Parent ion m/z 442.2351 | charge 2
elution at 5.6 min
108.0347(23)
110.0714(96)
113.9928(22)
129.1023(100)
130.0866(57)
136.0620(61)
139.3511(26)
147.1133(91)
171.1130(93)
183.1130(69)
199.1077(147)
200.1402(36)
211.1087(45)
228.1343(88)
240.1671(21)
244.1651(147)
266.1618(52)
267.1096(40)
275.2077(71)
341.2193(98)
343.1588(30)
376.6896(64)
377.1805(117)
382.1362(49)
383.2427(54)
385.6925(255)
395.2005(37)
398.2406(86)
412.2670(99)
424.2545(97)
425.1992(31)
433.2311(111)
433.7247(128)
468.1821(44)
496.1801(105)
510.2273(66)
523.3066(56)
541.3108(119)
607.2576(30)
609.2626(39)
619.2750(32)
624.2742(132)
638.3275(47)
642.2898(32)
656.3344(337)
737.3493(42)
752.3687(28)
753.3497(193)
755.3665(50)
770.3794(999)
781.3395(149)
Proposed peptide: INDEHKK, confident, 99%
Modifications: none
Calculated mass: 882.4559 Da
Error: -0.3 ppm
Share of listed intensity explained: 70%
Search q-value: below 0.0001
Protein: DNA-directed RNA polymerase subunit beta (rpoB, B2UQY2)
Location: 907-913
Species: Akkermansia muciniphila
Observed mass: 882.456 Da
Stretches of unproven order: none
Fragment assignments:
147.1133	y1
275.2077	y2
412.2670	y3
541.3108	y4
656.3344	y5
770.3794	y6
385.6925	y6++
228.1343	b2
343.1588	b3
609.2626	b5
737.3493	b6
129.1023	y1-H2O
130.0866	y1-NH3
638.3275	y5-H2O
752.3687	y6-H2O
753.3497	y6-NH3
376.6896	y6-H2O++
377.1805	y6-NH3++
211.1087	b2-NH3
200.1402	a2
433.2311	p-H2O++
433.7247	p-NH3++
266.1618	int HK
267.1096	int EH
382.1362	int DEH
395.2005	int EHK
496.1801	int NDEH
510.2273	int DEHK
110.0714	Imm-H

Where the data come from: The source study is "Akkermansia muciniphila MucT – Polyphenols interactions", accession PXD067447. The biological material was derived from Akkermansia muciniphila ATCC BAA-835. Experimental condition: strain: MucT (ATCC BAA-835); material: cells; medium: basal medium; treatment: vehicle control; time: 21 h. enzyme=trypsin. MS/MS on Orbitrap Exploris 480, fragmentation by HCD.